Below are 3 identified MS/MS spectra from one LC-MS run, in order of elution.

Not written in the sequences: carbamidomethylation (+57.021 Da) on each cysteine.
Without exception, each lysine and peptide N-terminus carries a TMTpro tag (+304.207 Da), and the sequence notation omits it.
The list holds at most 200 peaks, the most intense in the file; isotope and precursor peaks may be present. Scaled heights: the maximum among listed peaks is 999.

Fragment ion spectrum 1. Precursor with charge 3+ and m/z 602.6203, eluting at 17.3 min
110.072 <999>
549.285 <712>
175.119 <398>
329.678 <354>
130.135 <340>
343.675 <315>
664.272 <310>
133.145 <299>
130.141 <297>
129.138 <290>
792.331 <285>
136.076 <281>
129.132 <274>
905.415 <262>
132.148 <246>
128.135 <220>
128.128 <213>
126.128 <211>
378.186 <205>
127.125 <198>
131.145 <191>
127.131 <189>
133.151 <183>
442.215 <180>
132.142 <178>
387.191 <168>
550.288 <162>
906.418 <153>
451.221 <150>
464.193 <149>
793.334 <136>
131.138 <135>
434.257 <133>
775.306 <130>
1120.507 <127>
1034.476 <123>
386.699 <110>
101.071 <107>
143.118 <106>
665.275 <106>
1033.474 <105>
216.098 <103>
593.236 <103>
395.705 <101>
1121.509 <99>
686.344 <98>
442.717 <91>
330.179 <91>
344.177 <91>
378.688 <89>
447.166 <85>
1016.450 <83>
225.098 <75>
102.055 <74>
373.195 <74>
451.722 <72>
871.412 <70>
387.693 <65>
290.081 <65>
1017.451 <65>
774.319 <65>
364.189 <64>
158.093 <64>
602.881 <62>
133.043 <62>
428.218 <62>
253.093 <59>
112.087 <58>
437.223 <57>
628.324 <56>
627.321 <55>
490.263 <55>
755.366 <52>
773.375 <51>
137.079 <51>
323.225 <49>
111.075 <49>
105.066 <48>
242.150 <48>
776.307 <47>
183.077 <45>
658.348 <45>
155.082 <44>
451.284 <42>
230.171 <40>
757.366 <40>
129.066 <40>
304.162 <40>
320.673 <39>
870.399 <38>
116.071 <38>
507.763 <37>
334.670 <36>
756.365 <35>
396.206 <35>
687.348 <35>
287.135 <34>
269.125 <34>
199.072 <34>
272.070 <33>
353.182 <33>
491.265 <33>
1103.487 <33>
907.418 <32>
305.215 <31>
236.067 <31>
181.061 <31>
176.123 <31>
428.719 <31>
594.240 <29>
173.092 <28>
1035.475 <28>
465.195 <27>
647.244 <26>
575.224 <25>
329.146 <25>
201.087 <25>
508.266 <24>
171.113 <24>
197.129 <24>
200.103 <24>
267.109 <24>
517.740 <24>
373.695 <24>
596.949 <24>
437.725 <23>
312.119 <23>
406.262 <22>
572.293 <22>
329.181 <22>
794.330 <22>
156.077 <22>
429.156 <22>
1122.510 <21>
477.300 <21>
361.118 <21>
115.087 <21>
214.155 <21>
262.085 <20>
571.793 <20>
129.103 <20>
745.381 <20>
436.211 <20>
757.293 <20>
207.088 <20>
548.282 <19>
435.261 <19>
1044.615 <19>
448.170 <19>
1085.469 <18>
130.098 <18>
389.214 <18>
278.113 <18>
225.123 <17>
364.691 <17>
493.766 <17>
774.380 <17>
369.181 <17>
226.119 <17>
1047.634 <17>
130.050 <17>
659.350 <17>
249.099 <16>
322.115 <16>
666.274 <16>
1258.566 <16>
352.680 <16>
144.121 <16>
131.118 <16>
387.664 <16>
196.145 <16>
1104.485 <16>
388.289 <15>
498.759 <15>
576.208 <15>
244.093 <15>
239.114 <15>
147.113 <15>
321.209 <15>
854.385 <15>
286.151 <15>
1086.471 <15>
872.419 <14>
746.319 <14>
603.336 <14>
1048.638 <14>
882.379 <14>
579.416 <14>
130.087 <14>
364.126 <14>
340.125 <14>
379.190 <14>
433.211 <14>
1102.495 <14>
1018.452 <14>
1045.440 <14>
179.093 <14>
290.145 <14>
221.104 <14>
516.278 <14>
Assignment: EDHSQLQAECER (99%)
Precursor mass error: +3.1 ppm | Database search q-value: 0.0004 | Precursor neutral mass: 1804.839 Da
Identified fragments: 101.07 Q immonium | 102.06 E immonium | 110.07 H immonium | 111.08 H immonium M+1 | 112.09 R-NH3 immonium | 126.13 reporter | 127.13 reporter | 127.13 reporter | 128.13 reporter | 128.14 reporter | 129.13 reporter | 129.14 reporter | 130.14 reporter | 130.14 reporter | 131.14 reporter | 131.15 reporter | 132.14 reporter | 132.15 reporter | 133.04 C(cam) immonium | 133.15 reporter | 133.15 reporter | 158.09 y1-NH3 | 173.09 internal AE-CO | 175.12 y1 | 176.12 y1 M+1 | 183.08 internal AE-H2O | 200.10 internal QA | 201.09 internal AE | 207.09 internal HS-H2O | 214.16 internal QL-CO | 216.10 internal SQ | 225.10 internal HS | 242.15 internal QL | 253.09 internal DH | 262.09 internal EC-CO | 272.07 internal EC-H2O | 286.15 y2-H2O | 287.14 y2-NH3 | 290.08 internal EC | 304.16 y2 | 305.22 tag ion | 322.12 internal DHS-H2O | 329.15 internal QAE | 329.18 internal SQL | 334.67 b3-H2O^2+ | 340.13 internal DHS | 343.68 b3^2+ | 344.18 b3^2+ M+1 | 361.12 internal AEC | 378.19 b4-H2O^2+ | 378.69 b4-H2O^2+ M+1 | 379.19 b4-H2O^2+ M+2 | 387.19 b4^2+ | 387.66 y6-H2O^2+ | 387.69 b4^2+ M+1 | 406.26 a1 | 434.26 b1 | 435.26 b1 M+1 | 442.22 b5-H2O^2+ | 442.72 b5-H2O^2+ M+1 | 447.17 y3-NH3 | 448.17 y3-NH3 M+1 | 451.22 b5^2+ | 451.72 b5^2+ M+1 | 464.19 y3 | 465.20 y3 M+1 | 498.76 b6-H2O^2+ | 507.76 b6^2+ | 508.27 b6^2+ M+1 | 549.29 b2 | 550.29 b2 M+1 | 571.79 b7^2+ | 572.29 b7^2+ M+1 | 575.22 y4-H2O | 576.21 y4-NH3 | 593.24 y4 | 594.24 y4 M+1 | 596.95 precursor-NH3^3+ | 647.24 y5-NH3 | 658.35 a3 | 659.35 a3 M+1 | 664.27 y5 | 665.28 y5 M+1 | 666.27 y5 M+2 | 686.34 b3 | 687.35 b3 M+1 | 745.38 a4 | 755.37 b4-H2O | 756.37 b4-H2O M+1 | 773.38 b4 | 774.32 y6-H2O | 774.38 b4 M+1 | 775.31 y6-NH3 | 776.31 y6-NH3 M+1 | 792.33 y6 | 793.33 y6 M+1 | 794.33 y6 M+2 | 905.42 y7 | 906.42 y7 M+1 | 907.42 y7 M+2 | 1016.45 y8-NH3 | 1017.45 y8-NH3 M+1 | 1018.45 y8-NH3 M+2 | 1033.47 y8 | 1034.48 y8 M+1 | 1035.48 y8 M+2 | 1102.50 y9-H2O | 1103.49 y9-NH3 | 1104.49 y9-NH3 M+1 | 1120.51 y9 | 1121.51 y9 M+1 | 1122.51 y9 M+2

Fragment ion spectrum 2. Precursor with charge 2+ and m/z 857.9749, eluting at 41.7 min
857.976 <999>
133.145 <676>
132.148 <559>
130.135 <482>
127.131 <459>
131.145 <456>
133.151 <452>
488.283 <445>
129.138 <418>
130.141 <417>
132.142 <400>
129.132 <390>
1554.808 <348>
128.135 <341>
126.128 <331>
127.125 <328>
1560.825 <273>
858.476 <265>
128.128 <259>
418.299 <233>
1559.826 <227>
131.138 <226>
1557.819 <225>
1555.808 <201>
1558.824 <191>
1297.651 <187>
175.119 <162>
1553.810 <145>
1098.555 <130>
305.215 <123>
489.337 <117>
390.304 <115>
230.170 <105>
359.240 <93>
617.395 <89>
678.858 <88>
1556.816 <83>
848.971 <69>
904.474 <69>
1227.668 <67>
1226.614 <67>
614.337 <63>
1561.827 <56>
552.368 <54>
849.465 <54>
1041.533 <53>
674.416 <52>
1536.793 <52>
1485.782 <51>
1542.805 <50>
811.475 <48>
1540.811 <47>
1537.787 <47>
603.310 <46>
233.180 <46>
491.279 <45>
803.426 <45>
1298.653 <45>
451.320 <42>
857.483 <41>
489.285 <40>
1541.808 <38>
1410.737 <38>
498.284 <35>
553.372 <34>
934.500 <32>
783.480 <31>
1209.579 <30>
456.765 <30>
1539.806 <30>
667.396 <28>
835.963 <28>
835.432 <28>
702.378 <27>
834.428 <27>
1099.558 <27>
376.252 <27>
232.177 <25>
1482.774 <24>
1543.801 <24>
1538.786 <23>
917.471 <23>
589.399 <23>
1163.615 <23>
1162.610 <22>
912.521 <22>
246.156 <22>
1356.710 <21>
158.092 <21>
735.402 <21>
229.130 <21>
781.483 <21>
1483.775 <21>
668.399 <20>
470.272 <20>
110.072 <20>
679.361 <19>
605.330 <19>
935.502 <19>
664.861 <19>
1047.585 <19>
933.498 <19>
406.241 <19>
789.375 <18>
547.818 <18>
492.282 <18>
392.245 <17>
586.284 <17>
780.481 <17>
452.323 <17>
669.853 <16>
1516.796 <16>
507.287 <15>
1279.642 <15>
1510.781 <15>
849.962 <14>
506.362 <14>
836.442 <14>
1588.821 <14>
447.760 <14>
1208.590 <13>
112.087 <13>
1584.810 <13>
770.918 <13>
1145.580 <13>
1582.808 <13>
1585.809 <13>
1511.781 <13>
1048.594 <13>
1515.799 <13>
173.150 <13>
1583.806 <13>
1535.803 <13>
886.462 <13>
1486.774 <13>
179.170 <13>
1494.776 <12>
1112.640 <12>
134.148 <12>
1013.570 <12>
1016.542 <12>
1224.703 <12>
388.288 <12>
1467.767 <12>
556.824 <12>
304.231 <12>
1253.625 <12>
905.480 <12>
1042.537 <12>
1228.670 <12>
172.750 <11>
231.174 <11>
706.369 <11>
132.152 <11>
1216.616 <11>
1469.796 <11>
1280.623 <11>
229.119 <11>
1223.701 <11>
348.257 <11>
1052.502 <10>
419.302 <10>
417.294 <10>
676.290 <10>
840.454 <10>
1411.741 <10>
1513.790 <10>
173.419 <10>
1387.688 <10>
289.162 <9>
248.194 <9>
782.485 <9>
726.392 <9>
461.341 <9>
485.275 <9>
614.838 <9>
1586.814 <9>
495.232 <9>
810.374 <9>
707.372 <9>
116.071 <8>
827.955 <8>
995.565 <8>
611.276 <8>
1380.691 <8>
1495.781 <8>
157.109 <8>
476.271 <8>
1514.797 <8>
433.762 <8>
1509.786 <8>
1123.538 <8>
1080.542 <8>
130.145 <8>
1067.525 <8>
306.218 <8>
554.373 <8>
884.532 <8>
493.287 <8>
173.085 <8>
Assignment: LAQGHTTVDELAR (99%)
Precursor mass error: +1.1 ppm | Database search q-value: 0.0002 | Precursor neutral mass: 1713.935 Da
Identified fragments: 110.07 H immonium | 112.09 R-NH3 immonium | 126.13 reporter | 127.13 reporter | 127.13 reporter | 128.13 reporter | 128.14 reporter | 129.13 reporter | 129.14 reporter | 130.14 reporter | 130.14 reporter | 130.15 reporter | 131.14 reporter | 131.15 reporter | 132.14 reporter | 132.15 reporter | 132.15 reporter | 133.15 reporter | 133.15 reporter | 134.15 reporter | 157.11 y1-H2O | 158.09 y1-NH3 | 175.12 y1 | 229.13 y2-NH3 | 246.16 y2 | 305.22 tag ion | 306.22 tag ion M+1 | 359.24 y3 | 390.30 a1 | 418.30 b1 | 419.30 b1 M+1 | 447.76 b6-H2O^2+ | 456.77 b6^2+ | 461.34 a2 | 470.27 y4-H2O | 488.28 y4 | 489.29 y4 M+1 | 489.34 b2 | 498.28 b7-H2O^2+ | 507.29 b7^2+ | 547.82 b8-H2O^2+ | 556.82 b8^2+ | 586.28 y5-NH3 | 589.40 a3 | 603.31 y5 | 605.33 b9-H2O^2+ | 614.34 b9^2+ | 614.84 b9^2+ M+1 | 617.40 b3 | 669.85 b10-H2O^2+ | 674.42 b4 | 678.86 b10^2+ | 679.36 b10^2+ M+1 | 702.38 y6 | 726.39 b11-H2O^2+ | 735.40 b11^2+ | 770.92 b12^2+ | 783.48 a5 | 803.43 y7 | 811.48 b5 | 848.97 precursor-H2O^2+ | 849.47 precursor-H2O^2+ M+1 | 849.96 precursor-H2O^2+ M+2 | 857.98 precursor^2+ | 858.48 precursor^2+ M+1 | 884.53 a6 | 886.46 y8-H2O | 904.47 y8 | 905.48 y8 M+1 | 912.52 b6 | 995.57 b7-H2O | 1013.57 b7 | 1041.53 y9 | 1042.54 y9 M+1 | 1080.54 y10-H2O | 1098.56 y10 | 1099.56 y10 M+1 | 1112.64 b8 | 1209.58 y11-NH3 | 1226.61 y11 | 1227.67 b9 | 1228.67 b9 M+1 | 1279.64 y12-H2O | 1280.62 y12-NH3 | 1297.65 y12 | 1298.65 y12 M+1 | 1356.71 b10 | 1469.80 b11
Likely interfering peptide: ADGGTQVIDTK, 2+, precursor 856.99. Ions: 451.32 y1 | 491.28 b2 | 552.37 y2 | 667.40 y3 | 706.37 b5 | 780.48 y4 | 834.43 b6 | 933.50 b7

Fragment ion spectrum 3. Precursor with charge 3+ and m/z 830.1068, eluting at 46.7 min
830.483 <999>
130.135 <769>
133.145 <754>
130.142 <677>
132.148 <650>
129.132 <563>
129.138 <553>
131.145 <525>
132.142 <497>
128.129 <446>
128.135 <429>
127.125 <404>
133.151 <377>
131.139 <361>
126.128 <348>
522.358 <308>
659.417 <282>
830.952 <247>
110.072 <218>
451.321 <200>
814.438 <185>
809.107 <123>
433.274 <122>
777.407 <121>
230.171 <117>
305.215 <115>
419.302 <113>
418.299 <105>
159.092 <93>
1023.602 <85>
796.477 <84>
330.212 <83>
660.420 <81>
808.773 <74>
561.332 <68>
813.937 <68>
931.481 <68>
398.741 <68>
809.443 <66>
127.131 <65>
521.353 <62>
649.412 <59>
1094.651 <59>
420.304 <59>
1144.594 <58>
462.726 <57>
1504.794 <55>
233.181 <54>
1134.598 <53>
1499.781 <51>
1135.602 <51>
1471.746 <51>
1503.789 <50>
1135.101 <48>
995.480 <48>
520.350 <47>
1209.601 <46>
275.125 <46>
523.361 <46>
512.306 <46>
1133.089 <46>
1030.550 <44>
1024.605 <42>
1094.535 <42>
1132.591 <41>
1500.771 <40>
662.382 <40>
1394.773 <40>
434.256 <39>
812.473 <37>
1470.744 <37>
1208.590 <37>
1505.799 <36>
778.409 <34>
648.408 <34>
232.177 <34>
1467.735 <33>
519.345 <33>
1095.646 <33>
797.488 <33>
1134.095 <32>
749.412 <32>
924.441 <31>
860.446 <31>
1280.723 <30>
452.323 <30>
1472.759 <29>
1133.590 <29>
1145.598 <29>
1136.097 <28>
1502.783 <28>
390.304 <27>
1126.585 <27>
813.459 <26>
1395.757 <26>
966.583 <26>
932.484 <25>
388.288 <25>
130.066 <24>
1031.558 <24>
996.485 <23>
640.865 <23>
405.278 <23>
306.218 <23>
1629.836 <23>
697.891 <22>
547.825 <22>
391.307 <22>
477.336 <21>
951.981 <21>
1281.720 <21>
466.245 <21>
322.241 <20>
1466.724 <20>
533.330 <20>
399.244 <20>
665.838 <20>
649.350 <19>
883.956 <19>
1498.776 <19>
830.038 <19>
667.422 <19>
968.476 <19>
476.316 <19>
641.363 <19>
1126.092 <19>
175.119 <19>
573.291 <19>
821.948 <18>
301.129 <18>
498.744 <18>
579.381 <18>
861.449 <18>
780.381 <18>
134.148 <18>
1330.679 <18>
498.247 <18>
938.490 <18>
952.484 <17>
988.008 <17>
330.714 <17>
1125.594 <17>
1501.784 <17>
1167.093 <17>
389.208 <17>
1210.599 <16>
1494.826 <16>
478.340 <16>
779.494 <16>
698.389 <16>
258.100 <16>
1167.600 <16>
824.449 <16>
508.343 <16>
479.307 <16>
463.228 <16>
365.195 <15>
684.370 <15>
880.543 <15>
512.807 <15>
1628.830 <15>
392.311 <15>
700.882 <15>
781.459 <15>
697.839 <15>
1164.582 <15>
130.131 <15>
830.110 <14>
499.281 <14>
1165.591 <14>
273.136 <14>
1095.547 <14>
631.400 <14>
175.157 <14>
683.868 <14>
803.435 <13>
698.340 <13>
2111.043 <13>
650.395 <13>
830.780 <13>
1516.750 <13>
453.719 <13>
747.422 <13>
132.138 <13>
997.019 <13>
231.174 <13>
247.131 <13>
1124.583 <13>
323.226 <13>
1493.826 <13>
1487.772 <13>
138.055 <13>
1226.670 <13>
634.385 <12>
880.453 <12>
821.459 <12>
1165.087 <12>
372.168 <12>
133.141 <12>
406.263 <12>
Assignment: QQTDM[+15.9949]AVNWAGGLHHAK (99%)
Precursor mass error: +1.9 ppm | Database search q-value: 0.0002 | Precursor neutral mass: 2487.299 Da
Identified fragments: 110.07 H immonium | 126.13 reporter | 127.13 reporter | 127.13 reporter | 128.13 reporter | 128.14 reporter | 129.13 reporter | 129.14 reporter | 130.13 reporter | 130.14 reporter | 130.14 reporter | 131.14 reporter | 131.15 reporter | 132.14 reporter | 132.14 reporter | 132.15 reporter | 133.14 reporter | 133.15 reporter | 133.15 reporter | 134.15 reporter | 159.09 W immonium | 247.13 internal HH-CO | 273.14 internal NW-CO | 275.13 internal HH | 301.13 internal NW | 305.22 tag ion | 306.22 tag ion M+1 | 330.21 y3^2+ | 330.71 y3^2+ M+1 | 365.20 internal GGLH | 372.17 internal NWA | 398.74 y4^2+ | 399.24 y4^2+ M+1 | 405.28 a1 | 433.27 b1 | 451.32 y1 | 452.32 y1 M+1 | 512.31 y7^2+ | 512.81 y7^2+ M+1 | 522.36 y2 | 523.36 y2 M+1 | 547.83 y8^2+ | 561.33 b2 | 634.39 a3 | 640.87 y9^2+ | 641.36 y9^2+ M+1 | 659.42 y3 | 660.42 y3 M+1 | 662.38 b3 | 697.89 y10^2+ | 698.39 y10^2+ M+1 | 747.42 y11^2+ | 749.41 a4 | 777.41 b4 | 778.41 b4 M+1 | 796.48 y4 | 797.49 y4 M+1 | 808.77 precursor-CH4SO^3+ | 809.11 precursor-CH4SO^3+ M+1 | 809.44 precursor-CH4SO^3+ M+2 | 830.11 precursor^3+ | 860.45 b5-CH4SO | 861.45 b5-CH4SO M+1 | 924.44 b5 | 931.48 b6-CH4SO | 932.48 b6-CH4SO M+1 | 966.58 y6 | 995.48 b6 | 996.49 b6 M+1 | 1023.60 y7 | 1024.61 y7 M+1 | 1030.55 b7-CH4SO | 1031.56 b7-CH4SO M+1 | 1094.65 y8 | 1095.65 y8 M+1 | 1144.59 b8-CH4SO | 1145.60 b8-CH4SO M+1 | 1208.59 b8 | 1209.60 b8 M+1 | 1210.60 b8 M+2 | 1280.72 y9 | 1281.72 y9 M+1 | 1330.68 b9-CH4SO | 1394.77 y10 | 1493.83 y11 | 1494.83 y11 M+1 | 1628.83 b13-CH4SO | 1629.84 b13-CH4SO M+1

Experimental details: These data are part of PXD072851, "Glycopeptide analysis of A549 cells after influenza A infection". Cells lysed in strong lysis buffer, trypsin digestion, TMT labelling, glycopeptide enrichment with phenylboronic acid beads (glyco proteome), off-line pre-fractionation, nano-LC-MS/MS on Orbitrap (Q Exactive Plus / Exploris 480). Experimental condition: organism: Homo sapiens; influenza A virus; strain: A549; material: cells; fraction: F13. The proteins had been digested by trypsin. For these spectra the fragmentation method was HCD.